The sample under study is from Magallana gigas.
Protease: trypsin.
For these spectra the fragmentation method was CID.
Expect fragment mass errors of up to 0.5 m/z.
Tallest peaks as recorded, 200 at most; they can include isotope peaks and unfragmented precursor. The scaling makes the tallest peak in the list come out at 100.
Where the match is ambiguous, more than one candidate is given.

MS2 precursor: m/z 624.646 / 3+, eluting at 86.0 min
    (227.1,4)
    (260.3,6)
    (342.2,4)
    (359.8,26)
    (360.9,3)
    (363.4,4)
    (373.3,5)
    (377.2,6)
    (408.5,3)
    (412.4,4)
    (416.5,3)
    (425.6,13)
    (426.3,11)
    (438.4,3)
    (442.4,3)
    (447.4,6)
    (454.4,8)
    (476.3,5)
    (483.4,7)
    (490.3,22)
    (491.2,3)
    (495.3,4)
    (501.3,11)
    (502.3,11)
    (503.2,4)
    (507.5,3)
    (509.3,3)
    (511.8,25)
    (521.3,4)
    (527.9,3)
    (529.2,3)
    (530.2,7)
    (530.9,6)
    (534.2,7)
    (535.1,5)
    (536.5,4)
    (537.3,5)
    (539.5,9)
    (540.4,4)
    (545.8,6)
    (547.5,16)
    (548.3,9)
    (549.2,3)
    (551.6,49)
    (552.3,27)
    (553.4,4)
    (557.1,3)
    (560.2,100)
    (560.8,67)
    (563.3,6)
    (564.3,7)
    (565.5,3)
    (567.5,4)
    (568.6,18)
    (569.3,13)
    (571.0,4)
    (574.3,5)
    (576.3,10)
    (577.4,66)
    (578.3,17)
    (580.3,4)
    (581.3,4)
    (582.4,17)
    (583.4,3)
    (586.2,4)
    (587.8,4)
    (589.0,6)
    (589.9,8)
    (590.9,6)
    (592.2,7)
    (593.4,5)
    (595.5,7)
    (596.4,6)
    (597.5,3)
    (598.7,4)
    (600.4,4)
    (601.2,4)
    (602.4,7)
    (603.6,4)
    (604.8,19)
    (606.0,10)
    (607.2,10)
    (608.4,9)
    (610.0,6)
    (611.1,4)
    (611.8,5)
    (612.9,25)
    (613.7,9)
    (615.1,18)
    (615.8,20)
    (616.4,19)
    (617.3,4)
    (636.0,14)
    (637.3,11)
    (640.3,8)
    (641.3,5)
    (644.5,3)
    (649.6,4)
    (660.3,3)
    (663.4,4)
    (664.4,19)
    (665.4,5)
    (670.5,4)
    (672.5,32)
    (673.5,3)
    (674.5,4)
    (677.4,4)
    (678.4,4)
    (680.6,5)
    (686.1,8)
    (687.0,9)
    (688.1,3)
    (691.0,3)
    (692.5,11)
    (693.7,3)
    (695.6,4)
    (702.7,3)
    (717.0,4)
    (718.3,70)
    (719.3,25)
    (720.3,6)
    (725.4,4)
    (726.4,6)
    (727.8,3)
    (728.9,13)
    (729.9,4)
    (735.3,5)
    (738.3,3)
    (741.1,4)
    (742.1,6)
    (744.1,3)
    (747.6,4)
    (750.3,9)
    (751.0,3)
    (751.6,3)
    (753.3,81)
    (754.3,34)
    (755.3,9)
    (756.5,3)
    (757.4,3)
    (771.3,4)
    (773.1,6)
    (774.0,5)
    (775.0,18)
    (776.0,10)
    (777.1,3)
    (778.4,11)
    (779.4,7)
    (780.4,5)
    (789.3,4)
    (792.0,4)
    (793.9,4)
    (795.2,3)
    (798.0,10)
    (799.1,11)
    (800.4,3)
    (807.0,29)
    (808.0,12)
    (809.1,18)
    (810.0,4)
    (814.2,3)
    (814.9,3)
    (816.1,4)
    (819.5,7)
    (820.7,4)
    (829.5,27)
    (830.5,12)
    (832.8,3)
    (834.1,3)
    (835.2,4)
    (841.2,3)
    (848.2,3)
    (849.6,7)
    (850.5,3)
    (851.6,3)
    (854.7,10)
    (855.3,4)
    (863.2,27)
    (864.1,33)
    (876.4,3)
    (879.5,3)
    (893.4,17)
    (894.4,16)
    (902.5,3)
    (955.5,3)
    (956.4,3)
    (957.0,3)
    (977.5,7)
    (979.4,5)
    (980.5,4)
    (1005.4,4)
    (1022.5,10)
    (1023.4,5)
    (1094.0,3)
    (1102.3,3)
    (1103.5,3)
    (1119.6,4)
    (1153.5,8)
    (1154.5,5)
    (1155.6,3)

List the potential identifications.
MLHEELPEDNYQILK
P(correct): 0.99
Other candidates: n/a

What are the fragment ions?
* 260.3 = y2+
* 373.3 = y3+
* 501.3 = y4+
* 664.4 = y5+
* 778.4 = y6+
* 893.4 = y7+
* 1022.5 = y8+
* 511.8 = y8++
* 1119.6 = y9+
* 560.2 = y9++
* 640.3 = b5+
* 753.3 = b6+
* 425.6 = b7++
* 979.4 = b8+
* 490.3 = b8++
* 604.8 = b10++
* 750.3 = b12++
* 807.0 = b13++
* 672.5 = y11-H2O++
* 798.0 = b13-H2O++
* 665.4 = y5+ isotope
* 754.3 = b6+ isotope
* 779.4 = y6+ isotope
* 980.5 = b8+ isotope
* 1023.4 = y8+ isotope